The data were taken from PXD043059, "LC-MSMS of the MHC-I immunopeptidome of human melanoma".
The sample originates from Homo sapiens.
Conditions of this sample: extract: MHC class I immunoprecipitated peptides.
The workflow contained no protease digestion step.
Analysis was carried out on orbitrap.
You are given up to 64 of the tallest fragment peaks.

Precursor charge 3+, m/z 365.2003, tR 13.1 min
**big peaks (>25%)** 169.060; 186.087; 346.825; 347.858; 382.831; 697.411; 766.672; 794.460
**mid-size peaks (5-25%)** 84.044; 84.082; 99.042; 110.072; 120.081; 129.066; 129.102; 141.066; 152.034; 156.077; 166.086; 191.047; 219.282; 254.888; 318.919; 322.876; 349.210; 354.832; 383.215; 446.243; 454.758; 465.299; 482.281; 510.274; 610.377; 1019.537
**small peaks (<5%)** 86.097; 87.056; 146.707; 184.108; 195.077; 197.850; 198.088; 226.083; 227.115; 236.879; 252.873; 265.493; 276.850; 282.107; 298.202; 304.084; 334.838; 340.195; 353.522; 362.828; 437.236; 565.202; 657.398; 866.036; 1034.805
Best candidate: GQNPSKVRAH
Posterior probability: 99%
Chemical formula: C45H76N18O14
Matched intensity: 50%
Cleavages seen: 8 of 9
Species: Homo sapiens
Annotated peaks: 794.460 y7, 697.411 y6, 186.087 b2, 169.060 b2-NH3, 156.077 y1, 482.281 y4, 110.072 immonium H, 610.377 y5, 1019.537 y9-NH3, 84.082 immonium K-NH3, 349.210 y6^2+, 84.044 immonium Q-NH3, 446.243 y8-NH3^2+, 383.215 y3, 454.758 y8^2+, 510.274 y9-NH3^2+, 265.493 y7^3+, 227.115 y2, 87.056 immonium N